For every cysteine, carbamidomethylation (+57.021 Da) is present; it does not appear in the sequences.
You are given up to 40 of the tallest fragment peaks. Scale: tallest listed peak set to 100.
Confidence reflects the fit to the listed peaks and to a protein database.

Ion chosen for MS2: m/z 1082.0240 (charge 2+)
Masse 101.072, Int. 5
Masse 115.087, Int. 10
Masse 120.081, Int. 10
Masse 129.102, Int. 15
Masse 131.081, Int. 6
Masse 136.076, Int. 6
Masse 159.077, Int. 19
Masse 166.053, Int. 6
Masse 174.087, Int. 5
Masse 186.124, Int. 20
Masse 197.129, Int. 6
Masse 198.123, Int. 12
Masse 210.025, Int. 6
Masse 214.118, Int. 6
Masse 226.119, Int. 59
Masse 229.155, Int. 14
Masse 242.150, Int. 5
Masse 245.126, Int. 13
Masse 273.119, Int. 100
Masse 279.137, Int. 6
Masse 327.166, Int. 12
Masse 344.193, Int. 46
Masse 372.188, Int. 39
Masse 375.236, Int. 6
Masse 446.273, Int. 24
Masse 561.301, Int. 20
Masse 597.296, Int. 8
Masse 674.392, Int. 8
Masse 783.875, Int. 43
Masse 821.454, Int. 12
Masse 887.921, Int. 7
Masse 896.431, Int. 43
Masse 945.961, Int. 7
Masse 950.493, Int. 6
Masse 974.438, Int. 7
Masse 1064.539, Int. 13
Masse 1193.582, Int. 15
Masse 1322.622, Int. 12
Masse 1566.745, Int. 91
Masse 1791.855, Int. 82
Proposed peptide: SANVPQPFEENEFIDASRL
Reliability: 0.99
Mods: none
Elemental formula: C95H143N25O33
Theoretical neutral mass: 2162.0280 Da
Precursor mass error: +2.5 ppm
Intensity explained: 88%
Protein match: Catenin alpha-2 (CTNNA2, P26232)
Protein positions: 597-615
Protein's organism: Homo sapiens
Neutral mass: 2162.033 Da
Ions assigned:
375.236,y3
446.273,y4
561.301,y5
821.454,y7
950.493,y8
1064.539,y9
1193.582,y10
1322.622,y11
1566.745,y13
783.875,y13 2+
1791.855,y15
896.431,y15 2+
945.961,y16 2+
159.077,b2
273.119,b3
372.188,b4
597.296,b6
887.921,y15-NH3 2+
131.081,a2
245.126,a3
344.193,a4
186.124,internal NV-CO
197.129,internal VP
198.123,internal PQ-CO
214.118,internal NV
226.119,internal PQ
101.072,immonium Q
120.081,immonium F

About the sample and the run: In terms of species, the sample is from Homo sapiens. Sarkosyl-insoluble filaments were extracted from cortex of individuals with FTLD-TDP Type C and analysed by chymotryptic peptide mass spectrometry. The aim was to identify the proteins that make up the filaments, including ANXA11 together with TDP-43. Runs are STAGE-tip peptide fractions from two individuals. The sample: material: prefrontal cortex, sarkosyl-insoluble filament extract; clinical group: FTLD-TDP type C; extract: sarkosyl-insoluble, chymotrypsin digest; fraction: 3. The protease here was chymotrypsin. Instrument = Q Exactive Plus; fragmentation = HCD.